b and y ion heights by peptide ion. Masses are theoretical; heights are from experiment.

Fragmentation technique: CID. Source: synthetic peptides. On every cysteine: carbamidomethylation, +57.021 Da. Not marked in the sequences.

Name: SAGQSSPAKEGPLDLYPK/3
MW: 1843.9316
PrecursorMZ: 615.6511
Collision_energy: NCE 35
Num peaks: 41
204.118 1 y3(2+)
216.098 1 b3
244.166 3 y2
344.156 6 b4
407.229 3 y3
423.242 16 y7(2+)
431.188 3 b5
451.753 5 y8(2+)
472.228 2 b10(2+)
500.738 8 b11(2+)
516.274 1 y9(2+)
518.221 3 b6
520.313 5 y4
549.265 1 b12(2+)
580.322 5 y10(2+)
605.807 1 b13(2+)
615.840 1 y11(2+)
635.340 6 y5
663.320 3 b14(2+)
664.366 24 y12(2+)
686.310 1 b8
707.882 35 y13(2+)
719.862 4 b15(2+)
748.424 3 y6
751.398 85 y14(2+)
801.394 6 b16(2+)
814.405 1 b9
815.428 9 y15(2+)
843.938 100 y16(2+)
845.477 33 y7
849.920 1 b17(2+)
879.457 2 y17(2+)
902.498 5 y8
943.448 2 b10
1000.469 6 b11
1031.541 2 y9
1097.522 1 b12
1159.636 1 y10
1230.673 1 y11
1327.726 1 y12
1414.758 1 y13

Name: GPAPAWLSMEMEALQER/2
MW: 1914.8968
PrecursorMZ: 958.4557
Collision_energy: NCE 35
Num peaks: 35
304.162 4 y2
323.171 1 b4
394.208 5 b5
432.220 16 y3
503.237 1 y8(2+)
545.304 14 y4
568.757 1 y9(2+)
580.288 13 b6
612.273 1 y10(2+)
616.341 21 y5
693.372 23 b7
745.384 19 y6
761.855 1 y12(2+)
780.404 5 b8
797.374 2 y13(2+)
845.900 100 y14(2+)
876.424 26 y7
881.419 12 y15(2+)
911.444 8 b9
929.945 2 y16(2+)
1005.467 26 y8
1040.487 8 b10
1136.507 21 y9
1171.527 6 b11
1223.539 80 y10
1300.570 8 b12
1336.624 37 y11
1371.607 6 b13
1484.691 8 b14
1522.703 14 y12
1593.740 3 y13
1612.750 4 b15
1690.793 6 y14
1741.792 2 b16
1761.830 2 y15

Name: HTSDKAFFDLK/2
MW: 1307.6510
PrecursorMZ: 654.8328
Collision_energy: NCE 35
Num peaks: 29
239.114 19 b2
260.197 49 y2
285.138 1 b5(2+)
326.146 2 b3
335.184 2 y5(2+)
370.703 1 y6(2+)
375.224 5 y3
394.190 1 b7(2+)
434.750 1 y7(2+)
441.173 19 b4
467.725 4 b8(2+)
492.263 1 y8(2+)
522.292 8 y4
525.238 11 b9(2+)
535.779 2 y9(2+)
569.268 12 b5
581.780 30 b10(2+)
586.303 41 y10(2+)
640.305 10 b6
669.361 10 y5
740.398 13 y6
787.373 7 b7
868.493 36 y7
934.442 9 b8
983.520 10 y8
1049.469 100 b9
1070.552 63 y9
1162.553 15 b10
1171.599 19 y10

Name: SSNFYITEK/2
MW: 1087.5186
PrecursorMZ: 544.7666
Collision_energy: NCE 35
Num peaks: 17
147.113 1 y1
175.071 9 b2
276.155 6 y2
289.114 11 b3
377.203 48 y3
436.183 37 b4
457.735 46 y7(2+)
490.287 28 y4
501.251 9 y8(2+)
599.246 9 b5
653.350 100 y5
712.330 17 b6
800.419 48 y6
813.378 4 b7
914.462 63 y7
942.420 3 b8
1001.494 1 y8

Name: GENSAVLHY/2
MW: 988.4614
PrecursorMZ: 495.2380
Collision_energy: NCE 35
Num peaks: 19
182.081 11 y1
187.071 23 b2
266.150 1 y4(2+)
301.114 11 b3
319.140 32 y2
345.184 1 y6(2+)
388.146 18 b4
402.206 32 y7(2+)
404.701 9 b8(2+)
432.224 49 y3
459.183 38 b5
466.727 2 y8(2+)
531.293 100 y4
558.252 20 b6
602.330 45 y5
671.336 17 b7
689.362 33 y6
803.405 64 y7
808.395 25 b8

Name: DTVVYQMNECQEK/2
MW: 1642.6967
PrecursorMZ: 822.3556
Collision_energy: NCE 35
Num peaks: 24
276.155 3 y2
316.150 17 b3
404.169 5 y6(2+)
404.214 5 y3
415.219 29 b4
564.245 31 y4
578.282 27 b5
615.250 9 y9(2+)
664.784 31 y10(2+)
693.287 21 y5
706.341 19 b6
714.318 23 y11(2+)
764.842 27 y12(2+)
807.330 58 y6
837.381 22 b7
938.371 62 y7
951.424 9 b8
1066.429 70 y8
1080.467 22 b9
1229.493 100 y9
1240.497 8 b10
1328.561 24 y10
1368.556 8 b11
1497.599 15 b12

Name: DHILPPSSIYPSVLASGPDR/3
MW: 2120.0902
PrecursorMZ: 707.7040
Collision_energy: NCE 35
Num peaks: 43
240.134 1 b4(2+)
253.093 1 b2
266.130 1 y5(2+)
290.146 1 y2
337.187 1 b6(2+)
358.190 2 y7(2+)
366.177 4 b3
387.199 11 y3
424.219 1 b8(2+)
444.220 57 y4
451.241 1 y9(2+)
479.261 6 b4
480.761 10 b9(2+)
499.767 30 y10(2+)
531.252 20 y5
562.293 31 b10(2+)
576.314 2 b5
581.299 17 y11(2+)
602.289 19 y6
654.335 11 b12(2+)
681.357 8 y13(2+)
715.373 11 y7
724.873 2 y14(2+)
760.399 29 b7
760.411 29 b14(2+)
773.399 1 y15(2+)
795.930 45 b15(2+)
814.442 6 y8
821.925 6 y16(2+)
839.446 100 b16(2+)
847.431 6 b8
867.957 13 b17(2+)
878.467 3 y17(2+)
901.474 3 y9
916.483 2 b18(2+)
935.009 2 y18(2+)
960.515 17 b9
973.997 3 b19(2+)
998.527 47 y10
1003.539 2 y19(2+)
1123.578 15 b10
1161.590 5 y11
1519.816 1 b14

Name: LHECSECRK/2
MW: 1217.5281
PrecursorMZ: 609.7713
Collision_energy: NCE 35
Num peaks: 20
251.150 67 b2
270.615 1 b4(2+)
303.214 2 y2
340.163 1 y5(2+)
380.193 28 b3
420.179 1 y6(2+)
463.245 19 y3
484.700 13 y7(2+)
536.719 24 b8(2+)
540.224 10 b4
553.229 78 y8(2+)
592.287 67 y4
627.255 2 b5
679.319 12 y5
756.298 15 b6
839.350 49 y6
916.329 4 b7
968.392 100 y7
1072.430 4 b8
1105.451 1 y8

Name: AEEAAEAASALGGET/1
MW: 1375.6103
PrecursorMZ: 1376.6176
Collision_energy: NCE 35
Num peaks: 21
401.167 1 b4
472.204 2 b5
476.235 1 y5
547.272 1 y6
601.246 3 b6
634.304 5 y7
672.284 7 b7
705.341 6 y8
743.321 18 b8
776.378 6 y9
830.353 16 b9
901.390 26 b10
905.421 6 y10
976.458 2 y11
1014.474 65 b11
1047.495 2 y12
1071.495 27 b12
1128.517 25 b13
1176.538 3 y13
1257.559 100 b14
1305.580 1 y14

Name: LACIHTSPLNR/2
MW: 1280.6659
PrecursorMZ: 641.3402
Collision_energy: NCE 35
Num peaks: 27
185.128 1 b2
289.162 2 y2
293.669 1 y5(2+)
298.155 1 b5(2+)
345.159 31 b3
392.195 1 b7(2+)
402.246 1 y3
412.722 10 y7(2+)
458.243 6 b4
469.264 5 y8(2+)
497.263 1 b9(2+)
499.299 33 y4
549.280 55 y9(2+)
554.284 2 b10(2+)
584.798 22 y10(2+)
586.331 59 y5
595.302 41 b5
687.378 80 y6
696.350 27 b6
783.382 18 b7
824.437 100 y7
880.435 1 b8
937.521 21 y8
993.519 4 b9
1097.552 3 y9
1107.562 8 b10
1168.589 1 y10

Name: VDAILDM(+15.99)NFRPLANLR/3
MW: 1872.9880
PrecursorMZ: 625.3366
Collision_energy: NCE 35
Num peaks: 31
175.119 1 y1
215.103 5 b2
237.145 1 y4(2+)
286.140 10 b3
288.203 6 y2
342.214 3 y6(2+)
399.224 7 b4
402.246 1 y3
420.264 5 y7(2+)
473.283 2 y4
512.308 8 b5
550.820 4 y9(2+)
586.367 5 y5
681.851 21 y11(2+)
683.420 9 y6
701.363 2 b12(2+)
736.882 2 b13(2+)
738.393 100 y12(2+)
774.370 1 b7
793.903 2 b14(2+)
794.935 15 y13(2+)
830.454 35 y14(2+)
839.521 1 y7
850.445 2 b15(2+)
887.967 8 y15(2+)
888.413 9 b8
986.589 1 y8
1035.482 1 b9
1100.632 1 y9
1191.583 1 b10
1362.695 1 y11

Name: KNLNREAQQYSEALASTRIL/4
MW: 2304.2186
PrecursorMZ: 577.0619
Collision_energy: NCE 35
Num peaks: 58
178.618 1 b3(2+)
201.147 1 y3(2+)
209.463 1 b5(3+)
243.145 2 b2
245.186 4 y2
276.156 1 b7(3+)
295.187 1 y5(2+)
313.690 1 b5(2+)
330.706 3 y6(2+)
356.229 1 b3
361.528 1 b9(3+)
378.212 9 b6(2+)
387.248 2 y7(2+)
401.287 6 y3
413.730 5 b7(2+)
415.883 2 b10(3+)
422.766 2 y8(2+)
444.893 4 b11(3+)
470.272 2 b4
477.759 2 b8(2+)
487.287 2 y9(2+)
487.908 5 b12(3+)
502.335 17 y4
511.587 61 b13(3+)
541.789 4 b9(2+)
549.281 75 b14(3+)
589.367 40 y5
601.971 22 b16(3+)
612.335 1 y11(2+)
612.659 1 y16(3+)
623.320 10 b10(2+)
626.373 1 b5
635.654 7 b17(3+)
660.404 23 y6
666.836 4 b11(2+)
676.364 1 y12(2+)
687.687 65 b18(3+)
688.367 25 y18(3+)
731.358 31 b12(2+)
740.394 1 y13(2+)
755.416 10 b6
766.876 100 b13(2+)
773.488 3 y7
823.418 53 b14(2+)
826.453 2 b7
840.434 1 y15(2+)
844.525 1 y8
858.937 9 b15(2+)
902.453 1 b16(2+)
918.484 1 y16(2+)
954.512 1 b8
973.568 1 y9
975.506 1 y17(2+)
1031.027 1 b18(2+)
1032.048 1 y18(2+)
1060.600 1 y10
1082.570 1 b9
1089.069 1 y19(2+)

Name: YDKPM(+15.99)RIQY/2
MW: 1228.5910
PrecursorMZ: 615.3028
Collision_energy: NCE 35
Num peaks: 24
182.081 1 y1
279.098 3 b2
290.166 1 y4(2+)
310.140 3 y2
326.144 1 b5(2+)
363.684 1 y5(2+)
404.195 1 b6(2+)
407.193 5 b3
412.210 4 y6(2+)
423.224 1 y3
460.737 2 b7(2+)
476.258 100 y7(2+)
504.245 1 b4
524.766 35 b8(2+)
533.771 17 y8(2+)
579.325 5 y4
651.281 1 b5
726.360 3 y5
807.382 3 b6
823.413 89 y6
920.466 9 b7
951.508 2 y7
1048.524 1 b8
1066.535 1 y8

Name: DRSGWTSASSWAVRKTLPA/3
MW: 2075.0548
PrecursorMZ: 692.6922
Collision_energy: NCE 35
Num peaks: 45
187.108 1 y2
265.171 1 y5(2+)
272.135 1 b2
300.192 2 y3
343.221 3 y6(2+)
352.162 1 b6(2+)
359.167 1 b3
395.678 1 b7(2+)
401.239 1 y4
416.189 1 b4
428.274 1 y8(2+)
431.196 1 b8(2+)
518.228 2 b10(2+)
521.314 3 y9(2+)
529.334 2 y5
564.830 4 y10(2+)
602.268 4 b5
608.346 3 y11(2+)
611.268 4 b11(2+)
646.786 4 b12(2+)
685.436 5 y6
687.380 1 y13(2+)
703.316 2 b6
737.904 2 y14(2+)
774.371 7 b14(2+)
784.504 6 y7
790.348 2 b7
838.419 13 b15(2+)
855.541 9 y8
859.455 2 y16(2+)
861.385 6 b8
888.942 10 b16(2+)
902.971 4 y17(2+)
945.484 100 b17(2+)
948.417 3 b9
994.011 2 b18(2+)
1035.449 5 b10
1041.620 3 y9
1128.652 2 y10
1215.684 1 y11
1221.528 1 b11
1286.722 1 y12
1292.565 1 b12
1373.754 1 y13
1547.735 1 b14